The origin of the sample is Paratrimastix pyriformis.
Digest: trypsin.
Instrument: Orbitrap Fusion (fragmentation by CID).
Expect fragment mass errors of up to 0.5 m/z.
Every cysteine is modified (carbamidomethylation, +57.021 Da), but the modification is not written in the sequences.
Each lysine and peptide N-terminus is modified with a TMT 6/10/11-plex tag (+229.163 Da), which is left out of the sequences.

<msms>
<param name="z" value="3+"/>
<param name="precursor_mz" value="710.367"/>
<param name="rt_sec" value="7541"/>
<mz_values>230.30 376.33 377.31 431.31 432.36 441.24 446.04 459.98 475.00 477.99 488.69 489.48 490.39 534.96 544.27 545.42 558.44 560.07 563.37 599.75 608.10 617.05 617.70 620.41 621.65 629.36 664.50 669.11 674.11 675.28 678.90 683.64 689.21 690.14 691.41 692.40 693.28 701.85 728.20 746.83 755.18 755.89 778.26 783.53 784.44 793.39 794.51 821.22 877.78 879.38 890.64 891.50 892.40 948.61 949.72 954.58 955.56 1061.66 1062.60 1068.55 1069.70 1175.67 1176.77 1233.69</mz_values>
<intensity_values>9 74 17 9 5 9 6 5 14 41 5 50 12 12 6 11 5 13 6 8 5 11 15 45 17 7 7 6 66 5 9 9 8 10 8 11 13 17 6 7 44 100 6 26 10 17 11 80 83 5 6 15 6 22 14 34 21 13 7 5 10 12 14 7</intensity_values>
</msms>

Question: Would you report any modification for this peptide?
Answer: No modifications to list.

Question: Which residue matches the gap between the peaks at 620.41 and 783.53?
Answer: The distance between the peaks is 163.12, which fits the residue mass of tyrosine (Y), 163.06.

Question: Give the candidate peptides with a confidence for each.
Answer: CVCGSPEVDLYMLK - confident, 99%

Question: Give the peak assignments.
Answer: {"376.33": "y1", "489.48": "y2", "620.41": "y3", "783.53": "y4", "669.11": "y9++", "793.39": "b5", "890.64": "b6", "560.07": "b8++", "1233.69": "b9", "617.70": "b9++", "674.11": "b10++", "755.18": "b11++", "877.78": "b13++", "821.22": "y12++ or b12++", "377.31": "y1 13C", "490.39": "y2 13C", "784.44": "y4 13C", "794.51": "b5 13C"}

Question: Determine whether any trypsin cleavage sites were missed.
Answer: No site was missed.

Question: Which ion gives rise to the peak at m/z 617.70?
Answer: It is b9++ at m/z 617.70: the first 9 residues (CVCGSPEVD), charge 2+.

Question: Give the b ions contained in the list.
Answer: b5, b6, b8, b9, b10, b11 and b13.